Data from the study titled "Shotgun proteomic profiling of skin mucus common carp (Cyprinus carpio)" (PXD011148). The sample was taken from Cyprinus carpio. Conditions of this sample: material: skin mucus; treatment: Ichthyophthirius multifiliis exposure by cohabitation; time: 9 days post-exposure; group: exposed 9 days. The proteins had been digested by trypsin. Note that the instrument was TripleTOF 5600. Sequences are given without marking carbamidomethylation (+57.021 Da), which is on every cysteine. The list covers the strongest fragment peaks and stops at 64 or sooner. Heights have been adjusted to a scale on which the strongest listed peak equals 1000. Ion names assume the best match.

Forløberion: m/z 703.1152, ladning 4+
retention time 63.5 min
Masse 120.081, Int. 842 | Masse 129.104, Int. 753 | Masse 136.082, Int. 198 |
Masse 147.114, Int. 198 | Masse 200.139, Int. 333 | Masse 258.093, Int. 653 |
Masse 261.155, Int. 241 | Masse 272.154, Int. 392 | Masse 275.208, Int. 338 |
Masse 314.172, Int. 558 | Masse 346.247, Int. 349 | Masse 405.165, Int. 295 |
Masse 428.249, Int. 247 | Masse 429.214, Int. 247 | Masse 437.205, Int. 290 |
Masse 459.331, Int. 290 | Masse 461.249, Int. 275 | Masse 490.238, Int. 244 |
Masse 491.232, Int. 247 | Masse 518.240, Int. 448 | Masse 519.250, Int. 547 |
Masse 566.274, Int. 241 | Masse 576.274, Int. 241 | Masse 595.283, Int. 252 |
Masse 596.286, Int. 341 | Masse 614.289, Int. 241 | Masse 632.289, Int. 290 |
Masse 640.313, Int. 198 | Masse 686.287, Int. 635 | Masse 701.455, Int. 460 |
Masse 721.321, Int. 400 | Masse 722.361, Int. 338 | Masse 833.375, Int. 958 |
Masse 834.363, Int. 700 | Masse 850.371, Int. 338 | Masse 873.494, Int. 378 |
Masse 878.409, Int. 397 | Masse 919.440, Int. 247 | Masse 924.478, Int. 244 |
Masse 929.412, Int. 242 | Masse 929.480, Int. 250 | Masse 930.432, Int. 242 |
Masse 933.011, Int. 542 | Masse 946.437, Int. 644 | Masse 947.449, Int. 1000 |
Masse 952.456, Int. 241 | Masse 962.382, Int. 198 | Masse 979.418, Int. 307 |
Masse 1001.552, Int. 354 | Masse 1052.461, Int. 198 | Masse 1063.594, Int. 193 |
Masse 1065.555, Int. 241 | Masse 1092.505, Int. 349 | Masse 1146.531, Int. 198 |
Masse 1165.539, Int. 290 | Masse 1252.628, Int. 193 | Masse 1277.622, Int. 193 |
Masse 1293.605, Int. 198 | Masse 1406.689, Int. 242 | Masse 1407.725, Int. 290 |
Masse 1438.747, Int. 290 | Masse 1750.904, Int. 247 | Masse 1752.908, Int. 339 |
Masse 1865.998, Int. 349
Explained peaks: 833.375 is b8, 120.081 is imm F, 129.104 is y1-H2O, 946.437 is b9, 686.287 is b7, 314.172 is int(IAE), 701.455 is y6, 518.240 is int(PCFI), 873.494 is y8, 1001.552 is y9, 346.247 is y3, 275.208 is y2, 200.139 is a3, 459.331 is y4, 428.249 is y8-H2O 2+, 429.214 is b5, 1750.904 is y16, 929.412 is b9-NH3, 147.114 is y1
Peptide: IGGSNPCFIIAEIGQNHQGDIEIAKK
Probability: 0.90
Explained intensity: 38% | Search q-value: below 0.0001 | Observed mass: 2808.432 Da | Order not fixed by the main ion series: I1-N5, P6-C7, A11-H17, G19-D20, I21-E22